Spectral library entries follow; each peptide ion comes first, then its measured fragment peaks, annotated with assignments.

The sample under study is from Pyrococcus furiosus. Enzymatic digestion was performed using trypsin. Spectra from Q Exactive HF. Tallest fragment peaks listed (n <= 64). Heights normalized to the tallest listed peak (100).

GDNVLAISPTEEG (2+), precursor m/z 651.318
110.072	8%
120.082	7%
129.103	9%
140.143	5%
147.113	6%
157.103	36%
169.098	6%
171.079	16%
173.056	11% "b2"
178.053	7%
181.097	11%
185.101	50%
186.124	12%
187.077	100%
199.107	13%
203.103	7%
205.083	17% "y2"
210.025	8%
213.088	13%
214.120	9%
231.098	26%
241.082	42%
250.118	6%
259.093	8%
268.130	28% "int. SPT-H2O"
286.141	33% "int. SPT"
287.089	60%
288.084	5%
310.147	32%
316.113	10% "y3-H2O"
323.134	7%
328.151	32% "int. PTE"
334.127	10% "y3"
341.148	21%
355.163	18%
357.179	9%
358.174	37% "a4"
359.162	6%
360.143	7% "int. TEE"
369.142	6% "b4-NH3"
386.167	27% "b4"
397.173	31%
415.185	37% "int. SPTE"
417.162	8% "y4-H2O"
426.201	5%
435.173	6% "y4"
454.229	25%
457.195	41% "int. PTEE"
482.229	11% "b5-NH3"
488.196	6%
499.256	7% "b5"
514.215	12% "y5-H2O"
525.267	34%
531.259	5%
532.227	64% "y5"
535.250	5%
542.289	7%
544.228	36%
553.263	8% "b6-NH3"
570.291	19% "b6"
571.284	10%
601.253	7% "y6-H2O"
619.261	53% "y6"
638.350	8%
Estimated probability: 99%